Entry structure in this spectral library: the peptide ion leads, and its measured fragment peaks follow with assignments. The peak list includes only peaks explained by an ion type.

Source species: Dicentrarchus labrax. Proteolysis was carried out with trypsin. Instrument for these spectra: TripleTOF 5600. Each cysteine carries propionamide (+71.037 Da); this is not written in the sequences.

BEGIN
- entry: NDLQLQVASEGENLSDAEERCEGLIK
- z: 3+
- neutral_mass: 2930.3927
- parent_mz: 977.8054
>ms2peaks
202.083:4 "a(2)", 230.077:15 "b(2)", 242.152:13 "internal-LQ", 260.201:5 "y(2)", 315.165:4 "a(3)", 325.146:4 "b(3)-H2O",
326.137:5 "b(3)-NH3", 343.162:45 "b(3)", 430.303:4 "y(4)", 454.185:8 "b(4)-NH3", 471.220:27 "b(4)", 567.276:7 "b(5)-NH3",
584.300:35 "b(5)", 694.343:3 "b(6)-H2O", 695.328:3 "b(6)-NH3", 712.354:16 "b(6)", 794.406:9 "b(7)-NH3", 811.430:24 "b(7)",
824.416:3 "y(14)^2", 864.463:3 "b(8)-H2O", 882.476:8 "b(8)", 889.478:6 "y(7)", 917.442:12 "y(16)^2", 971.794:4 "p-H2O^3",
972.970:4 "y(17)-H2O^2", 981.967:11 "y(17)^2", 1018.527:5 "y(8)", 1025.475:43 "y(18)^2", 1051.975:4 "y(19)-H2O^2", 1060.986:100 "y(19)^2",
1110.529:58 "y(20)^2", 1166.044:5 "y(21)-NH3^2", 1174.556:68 "y(21)^2", 1218.619:12 "y(10)", 1231.098:74 "y(22)^2", 1295.133:26 "y(23)^2",
1333.626:7 "y(11)", 1351.674:4 "y(24)^2", 1420.679:9 "y(12)", 2330.094:10 "y(21)-H2O"
END
Probability correct: 99%

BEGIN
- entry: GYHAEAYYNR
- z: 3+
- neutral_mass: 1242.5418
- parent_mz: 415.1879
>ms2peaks
136.073:16 "Y immonium", 175.118:11 "y(1)", 289.157:16 "y(2)", 315.141:58 "b(6)^2", 340.142:11 "b(3)-H2O", 429.181:11 "b(4)",
452.228:100 "y(3)", 558.226:14 "b(5)", 615.283:28 "y(4)", 629.277:34 "b(6)"
END
Probability correct: 99%